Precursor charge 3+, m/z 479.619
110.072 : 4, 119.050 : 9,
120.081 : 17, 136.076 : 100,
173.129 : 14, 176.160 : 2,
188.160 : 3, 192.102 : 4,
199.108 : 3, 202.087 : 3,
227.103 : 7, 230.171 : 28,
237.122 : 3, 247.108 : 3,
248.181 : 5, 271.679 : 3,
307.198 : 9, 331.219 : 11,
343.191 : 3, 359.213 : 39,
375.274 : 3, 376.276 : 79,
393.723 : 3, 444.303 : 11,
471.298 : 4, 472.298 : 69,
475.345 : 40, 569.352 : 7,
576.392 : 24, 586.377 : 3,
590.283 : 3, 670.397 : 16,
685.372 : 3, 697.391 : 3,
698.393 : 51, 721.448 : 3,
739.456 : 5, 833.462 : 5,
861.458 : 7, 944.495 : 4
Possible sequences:
- (+229.16)-ELPEYTVK(+229.16): secure
Modified residues: a TMT 6/10/11-plex tag on the N-terminus and a TMT 6/10/11-plex tag on K8
Theoretical neutral mass: 1435.8328 Da
Explained intensity: 83%
Organism: Felis catus
Fragment assignments:
immonium Y 136.08
internal PE-CO 199.11
internal PE 227.10
intact tag 230.17
a1 331.22
b1 359.21
y1 376.28
a2 444.30
b2 472.30
y2 475.35
b3 569.35
y3 576.39
internal PEYTV 590.28
a4 670.40
b4 698.39
y4-H2O 721.45
y4 739.46
a5 833.46
b5 861.46
b6-H2O 944.50

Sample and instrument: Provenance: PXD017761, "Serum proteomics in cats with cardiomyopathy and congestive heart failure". The sample derives from Felis catus. Conditions of this sample: material: serum. Proteolysis: trypsin. Instrument of acquisition: Q Exactive.